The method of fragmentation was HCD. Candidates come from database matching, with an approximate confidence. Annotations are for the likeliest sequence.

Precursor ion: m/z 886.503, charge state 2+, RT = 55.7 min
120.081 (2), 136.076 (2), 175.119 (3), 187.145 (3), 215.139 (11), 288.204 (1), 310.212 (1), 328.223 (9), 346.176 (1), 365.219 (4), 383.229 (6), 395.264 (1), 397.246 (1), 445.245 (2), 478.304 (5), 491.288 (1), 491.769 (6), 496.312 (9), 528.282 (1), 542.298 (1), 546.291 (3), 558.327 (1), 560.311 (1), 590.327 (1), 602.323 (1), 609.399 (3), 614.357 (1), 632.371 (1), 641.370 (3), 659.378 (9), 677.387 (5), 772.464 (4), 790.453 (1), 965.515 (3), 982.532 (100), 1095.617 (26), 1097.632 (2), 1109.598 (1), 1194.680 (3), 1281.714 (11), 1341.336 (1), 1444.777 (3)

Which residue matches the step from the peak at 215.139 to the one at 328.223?
Subtraction gives 113.084, which matches the residue mass of leucine or isoleucine (L/I) (113.084).

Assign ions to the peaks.
imm. Y at 136.076, y1 at 175.119, a2 at 187.145, b2 at 215.139, y2 at 288.204, b3-18 at 310.212, b3 at 328.223, internal SVLP at 397.246, b4 at 491.288, y9^2 at 491.769, b5-18 at 560.311, y5 at 602.323, b6-18 at 659.378, b6 at 677.387, b7-18 at 772.464, y9-17 at 965.515, y9 at 982.532, y10 at 1095.617, y11 at 1194.680, y12 at 1281.714, y13 at 1444.777

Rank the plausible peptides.
TLLYSVLPPSVANELR (near certain, 99%)

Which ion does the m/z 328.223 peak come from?
m/z 328.223 is assigned as b3, that is, the first 3 residues (TLL), charge 1+.

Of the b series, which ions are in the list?
b2, b3, b4 and b6.

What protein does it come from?
Guanylate cyclase soluble subunit beta-1 (GUCY1B1, Q02153), residues 392 to 407.

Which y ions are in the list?
y1, y2, y5, y9, y10, y11, y12 and y13.